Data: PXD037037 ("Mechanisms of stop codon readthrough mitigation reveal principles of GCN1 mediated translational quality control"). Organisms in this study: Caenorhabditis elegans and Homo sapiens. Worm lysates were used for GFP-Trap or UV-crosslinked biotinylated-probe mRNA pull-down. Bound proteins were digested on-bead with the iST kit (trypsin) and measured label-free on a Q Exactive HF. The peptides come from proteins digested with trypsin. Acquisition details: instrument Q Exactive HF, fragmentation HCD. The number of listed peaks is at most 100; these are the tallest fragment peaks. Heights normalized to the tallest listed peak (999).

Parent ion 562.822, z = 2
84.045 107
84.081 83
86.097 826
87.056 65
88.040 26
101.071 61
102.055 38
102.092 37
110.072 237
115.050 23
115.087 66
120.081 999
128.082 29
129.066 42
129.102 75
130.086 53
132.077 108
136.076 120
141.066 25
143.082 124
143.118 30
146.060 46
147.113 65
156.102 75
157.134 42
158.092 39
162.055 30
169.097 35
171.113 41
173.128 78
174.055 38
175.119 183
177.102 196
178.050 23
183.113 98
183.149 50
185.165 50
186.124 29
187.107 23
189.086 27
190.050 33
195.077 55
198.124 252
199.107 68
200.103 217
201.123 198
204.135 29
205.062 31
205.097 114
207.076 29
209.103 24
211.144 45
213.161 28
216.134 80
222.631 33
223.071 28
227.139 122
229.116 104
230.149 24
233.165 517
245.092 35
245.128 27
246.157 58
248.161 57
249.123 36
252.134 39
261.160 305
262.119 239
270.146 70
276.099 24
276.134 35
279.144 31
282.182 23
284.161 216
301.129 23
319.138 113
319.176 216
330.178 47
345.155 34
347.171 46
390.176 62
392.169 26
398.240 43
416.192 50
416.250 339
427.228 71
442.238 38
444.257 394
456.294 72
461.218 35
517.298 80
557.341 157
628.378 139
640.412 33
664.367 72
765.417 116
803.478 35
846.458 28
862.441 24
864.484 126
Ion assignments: imm(K-17) (84.081) | imm(L/I) (86.097) | imm(F) (120.081) | y1-18 (129.102) | y1-17 (130.086) | y1 (147.113) | y2-18 (230.149) | a2 (233.165) | y2 (248.161) | int TPA-18 (252.134) | b2 (261.160) | int TPA (270.146) | y4-18 (398.240) | y4 (416.250) | y5 (517.298) | y6 (664.367) | y7 (765.417) | y8 (864.484)
Rank 1: FLVTFTPATK (high)
Modified residues: none
Molecular formula: C55H85N11O14
Backbone bonds with an ion: 7 of 9
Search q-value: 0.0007
Source protein: Calponin-homology (CH) domain-containing protein (fln-2, D0VWL6)
Observed mass: 1123.629 Da